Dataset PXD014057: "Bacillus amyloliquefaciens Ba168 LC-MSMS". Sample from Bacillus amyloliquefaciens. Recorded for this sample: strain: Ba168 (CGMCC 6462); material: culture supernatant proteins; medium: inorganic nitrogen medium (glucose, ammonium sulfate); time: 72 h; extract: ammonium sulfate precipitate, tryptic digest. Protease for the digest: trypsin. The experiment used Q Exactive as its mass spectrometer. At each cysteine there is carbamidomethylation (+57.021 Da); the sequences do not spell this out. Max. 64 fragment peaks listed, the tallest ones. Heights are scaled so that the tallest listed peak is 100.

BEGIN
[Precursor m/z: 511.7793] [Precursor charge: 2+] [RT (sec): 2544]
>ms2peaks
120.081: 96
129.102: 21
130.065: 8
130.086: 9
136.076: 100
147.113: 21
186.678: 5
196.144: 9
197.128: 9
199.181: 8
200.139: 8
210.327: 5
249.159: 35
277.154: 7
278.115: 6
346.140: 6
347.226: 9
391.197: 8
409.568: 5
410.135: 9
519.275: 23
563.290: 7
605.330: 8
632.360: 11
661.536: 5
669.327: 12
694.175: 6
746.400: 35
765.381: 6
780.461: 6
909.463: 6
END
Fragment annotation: 147.113 -> y(1), 347.226 -> y(3), 519.275 -> y(5), 632.360 -> y(6), 746.400 -> y(7), 909.463 -> y(8), 277.154 -> b(2), 391.197 -> b(3), 129.102 -> y(1)-H2O, 130.086 -> y(1)-NH3, 249.159 -> a(2), 278.115 -> int(YN), 136.076 -> Imm-Y
Matches:
  LYNIGDTVK, 99%
PTMs: none
Formula: C46H75N11O15
Theoretical neutral mass: 1021.5444 Da
Error: -0.4 ppm
Share of listed intensity explained: 57%
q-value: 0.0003
Order not shown by the fragments: G5-D6, T7-V8